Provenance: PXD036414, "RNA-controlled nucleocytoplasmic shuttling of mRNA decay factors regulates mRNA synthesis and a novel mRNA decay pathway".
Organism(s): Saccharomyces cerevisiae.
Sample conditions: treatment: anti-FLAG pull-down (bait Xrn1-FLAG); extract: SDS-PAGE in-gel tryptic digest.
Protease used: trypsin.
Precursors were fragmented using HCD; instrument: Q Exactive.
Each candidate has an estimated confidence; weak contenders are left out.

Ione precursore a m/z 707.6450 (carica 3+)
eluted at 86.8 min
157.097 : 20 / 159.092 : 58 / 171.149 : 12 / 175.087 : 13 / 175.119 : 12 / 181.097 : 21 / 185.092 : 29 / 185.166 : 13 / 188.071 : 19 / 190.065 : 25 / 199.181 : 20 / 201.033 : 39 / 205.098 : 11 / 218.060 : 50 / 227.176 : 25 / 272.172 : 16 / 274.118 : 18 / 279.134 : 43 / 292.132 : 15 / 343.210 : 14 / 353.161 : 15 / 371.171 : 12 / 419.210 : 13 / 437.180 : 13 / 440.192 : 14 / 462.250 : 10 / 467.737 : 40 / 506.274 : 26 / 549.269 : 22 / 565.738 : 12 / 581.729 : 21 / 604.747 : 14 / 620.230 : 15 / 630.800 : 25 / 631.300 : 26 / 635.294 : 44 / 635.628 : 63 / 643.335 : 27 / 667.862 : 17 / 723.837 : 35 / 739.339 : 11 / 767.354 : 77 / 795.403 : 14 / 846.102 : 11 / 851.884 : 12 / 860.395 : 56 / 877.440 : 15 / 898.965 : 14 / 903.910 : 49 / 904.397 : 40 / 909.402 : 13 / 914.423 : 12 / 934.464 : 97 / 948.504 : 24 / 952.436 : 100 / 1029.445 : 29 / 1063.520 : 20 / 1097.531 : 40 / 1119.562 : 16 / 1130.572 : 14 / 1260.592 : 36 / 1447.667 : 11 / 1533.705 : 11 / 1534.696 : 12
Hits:
- GC[+57.0215]PSWSWYYPH[+57.0215]HYAPR, good
Modifications: carbamidomethylation on C2 and carbamidomethylation on H11; Molecular formula: C100H125N27O24S; Calculated mass: 2119.9111 Da; Bond coverage: 14 of 15; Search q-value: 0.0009; Protein match: 5'-3' exoribonuclease 1 (XRN1, P22147); Position in protein: 551-566; Species: Saccharomyces cerevisiae; Neutral mass: 2119.913 Da; Residues the ladder does not order: G1-C2
Annotated peaks:
y(1)	175.119
y(2)	272.172
y(3)	343.210
y(4)	506.274
y(5)	643.335
y(6)^2	419.210
y(7)	934.464
y(7)^2	467.737
y(8)	1097.531
y(8)^2	549.269
y(9)	1260.592
y(9)^2	630.800
y(10)^2	723.837
y(11)	1533.705
y(11)^2	767.354
y(12)^2	860.395
y(13)^2	903.910
y(14)^2	952.436
y(14)^3	635.294
b(2)	218.060
y(12)-NH3^2	851.884
a(2)	190.065
internal PS-CO	157.097
internal PS	185.092
internal SW	274.118
internal PSW-H2O	353.161
internal PSW	371.171
internal SWY	437.180
immonium W	159.092
y(9)^2 M+1	631.300
y(14)^3 M+1	635.628
y(11) M+1	1534.696